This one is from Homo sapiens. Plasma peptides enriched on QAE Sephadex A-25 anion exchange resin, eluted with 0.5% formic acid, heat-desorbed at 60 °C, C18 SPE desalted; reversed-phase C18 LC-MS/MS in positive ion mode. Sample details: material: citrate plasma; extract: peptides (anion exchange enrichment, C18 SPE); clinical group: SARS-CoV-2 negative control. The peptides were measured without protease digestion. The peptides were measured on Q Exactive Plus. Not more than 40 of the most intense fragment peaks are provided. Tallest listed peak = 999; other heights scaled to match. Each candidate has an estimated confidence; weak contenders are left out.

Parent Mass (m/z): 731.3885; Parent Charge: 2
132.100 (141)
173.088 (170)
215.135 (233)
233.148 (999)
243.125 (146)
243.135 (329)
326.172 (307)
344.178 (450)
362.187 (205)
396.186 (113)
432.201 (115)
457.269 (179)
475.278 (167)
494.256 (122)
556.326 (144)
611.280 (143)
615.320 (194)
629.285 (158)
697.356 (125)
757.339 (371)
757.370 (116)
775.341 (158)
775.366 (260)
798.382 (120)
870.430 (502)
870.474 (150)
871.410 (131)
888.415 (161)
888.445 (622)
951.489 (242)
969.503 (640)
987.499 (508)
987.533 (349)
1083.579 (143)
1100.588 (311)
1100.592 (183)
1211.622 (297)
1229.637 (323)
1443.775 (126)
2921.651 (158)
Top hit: TATSANTQLVLETL
Assignment confidence: 99%
PTMs: none
Mass error: -6.7 ppm
Intensity explained: 67%
Backbone bonds with an ion: 7 of 13
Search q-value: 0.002
Protein: Inter-alpha-trypsin inhibitor heavy chain H2 (ITIH2, P19823)
Protein positions: 546-559
Stretches of unproven order: T1-A5, N6-Q8
Identified fragments: 233.148 -> y(2) | 969.503 -> b(10)-H2O | 888.445 -> b(9) | 987.499 -> b(10) | 870.430 -> b(9)-H2O | 344.178 -> y(3)-H2O | 757.339 -> b(8)-H2O | 243.135 -> internal-LE | 1229.637 -> b(12) | 1211.622 -> b(12)-H2O | 775.366 -> b(8) | 362.187 -> y(3) | 1100.592 -> b(11) | 457.269 -> y(4)-H2O | 475.278 -> y(4) | 629.285 -> b(7)-H2O | 556.326 -> y(5)-H2O | 1083.579 -> b(11)-NH3 | 132.100 -> y(1) | 871.410 -> b(9)-NH3 | 432.201 -> b(5)